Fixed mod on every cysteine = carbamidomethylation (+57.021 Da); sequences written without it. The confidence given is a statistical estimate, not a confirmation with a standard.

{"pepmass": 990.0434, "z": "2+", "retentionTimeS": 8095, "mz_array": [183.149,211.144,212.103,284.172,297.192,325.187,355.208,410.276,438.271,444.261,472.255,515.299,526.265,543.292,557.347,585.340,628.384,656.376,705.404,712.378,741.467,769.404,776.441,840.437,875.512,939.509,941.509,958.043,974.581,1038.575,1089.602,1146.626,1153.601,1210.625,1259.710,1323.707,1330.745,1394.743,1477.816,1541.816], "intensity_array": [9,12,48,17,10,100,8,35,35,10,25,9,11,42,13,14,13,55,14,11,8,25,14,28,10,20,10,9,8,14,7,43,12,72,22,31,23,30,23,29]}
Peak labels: 284.172 y2 +HK | 355.208 y3 +A | 712.378 y6 +PM(ox)L | 769.404 y7 +G | 840.437 y8 +A | 939.509 y9 +V | 1038.575 y10 +V | 1153.601 y11 +D | 1210.625 y12 +G | 1323.707 y13 +I | 1394.743 y14 +A | 1541.816 y15 +F | 211.144 b2 +IP | 325.187 b3 +N | 438.271 b4 +I | 585.340 b5 +F | 656.376 b6 +A | 941.509 b9 +IGD | 705.404 y7-CH4SO | 776.441 y8-CH4SO | 875.512 y9-CH4SO | 974.581 y10-CH4SO | 1089.602 y11-CH4SO | 1146.626 y12-CH4SO | 1259.710 y13-CH4SO | 1330.745 y14-CH4SO | 1477.816 y15-CH4SO | 183.149 a2 | 297.192 a3 | 410.276 a4 | 557.347 a5 | 628.384 a6 | 958.043 prec-CH4SO^2 | 212.103 int(PN) | 472.255 int(PNIF) | 543.292 int(PNIFA)
Leading candidate: IPNIFAIGDVVAGPM(ox)LAHK, 0.99
PTMs: oxidation on M15
Calculated mass: 1978.0710 Da
Precursor error: +0.6 ppm
Share of listed intensity explained: 96%
Backbone bonds with an ion: 14 of 18
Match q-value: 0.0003
Residues whose order the peaks leave open: I1-P2, P14-L16, H18-K19

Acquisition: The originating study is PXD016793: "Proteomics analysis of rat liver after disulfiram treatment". Species of origin: Rattus norvegicus. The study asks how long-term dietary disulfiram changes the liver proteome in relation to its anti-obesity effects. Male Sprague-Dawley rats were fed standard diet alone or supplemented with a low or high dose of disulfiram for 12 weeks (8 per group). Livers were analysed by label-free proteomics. The sample: strain: Sprague-Dawley; material: liver; treatment: none (standard diet alone); dose: 0 mg/kg body weight; medium: standard diet; time: 12 weeks. Proteolysis: trypsin. Instrument: Q Exactive, HCD.